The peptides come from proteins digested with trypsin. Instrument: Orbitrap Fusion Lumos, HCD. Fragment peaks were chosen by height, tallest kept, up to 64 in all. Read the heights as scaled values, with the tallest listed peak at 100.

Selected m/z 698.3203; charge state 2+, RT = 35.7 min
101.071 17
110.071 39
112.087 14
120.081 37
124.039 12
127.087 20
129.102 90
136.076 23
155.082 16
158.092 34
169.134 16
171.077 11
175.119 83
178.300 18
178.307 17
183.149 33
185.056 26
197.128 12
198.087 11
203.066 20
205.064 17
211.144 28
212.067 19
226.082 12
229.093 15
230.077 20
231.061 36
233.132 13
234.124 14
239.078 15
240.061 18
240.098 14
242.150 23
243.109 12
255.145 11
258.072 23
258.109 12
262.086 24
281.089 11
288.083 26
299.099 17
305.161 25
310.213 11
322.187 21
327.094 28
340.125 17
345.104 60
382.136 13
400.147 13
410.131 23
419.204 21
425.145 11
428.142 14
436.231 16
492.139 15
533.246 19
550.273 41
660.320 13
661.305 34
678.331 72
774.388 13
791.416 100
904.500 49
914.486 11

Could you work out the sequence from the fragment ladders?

The precursor ion (m/z 698.3203, charge 2+) has a neutral mass of 1394.626 Da.

y ladder as read from the C-terminus, with water plus a proton (19.018) as the base:
y1 175.119: +156.101 = R
y2 322.187: +147.068 = F
y3 436.231: +114.044 = N
y4 550.273: +114.042 = N
y5 678.331: +128.058 = Q
y6 791.416: +113.085 = L/I
y7 904.500: +113.084 = L/I
Step from the final y ion to the whole peptide (MH+): 491.13 = a stretch of undetermined residues

b ladder (N-terminus first), start = proton (1.007):
b2 231.061: +230.054 = tentatively D + D
b3 288.083: +57.022 = G
b4 345.104: +57.021 = G
b5 492.139: +147.035 = M(+15.99)

Putting the steps together: [gap 230.054]GGM(ox)LLQNNFR. This is not a full sequence. Each L may be isoleucine.

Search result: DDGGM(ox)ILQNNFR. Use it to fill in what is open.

DD weighs 230.054, for the gap of 230.054.
Total: 1394.625 Da calculated, 1394.626 Da from the precursor.

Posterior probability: 99%
Peak identities:
101.071	imm(Q)
112.087	imm(R-NH3)
120.081	imm(F)
158.092	y1-NH3
175.119	y1
203.066	a2
205.064	int. GM(ox)
229.093	int. NN
230.077	int. DGG
231.061	b2
242.150	int. LQ
243.109	int. QN
262.086	int. GGM(ox)
288.083	b3
305.161	y2-NH3
322.187	y2
327.094	b4-H2O
345.104	b4
419.204	y3-NH3
428.142	b5-CH4SO
436.231	y3
492.139	b5
533.246	y4-NH3
550.273	y4
661.305	y5-NH3
678.331	y5
774.388	y6-NH3
791.416	y6
904.500	y7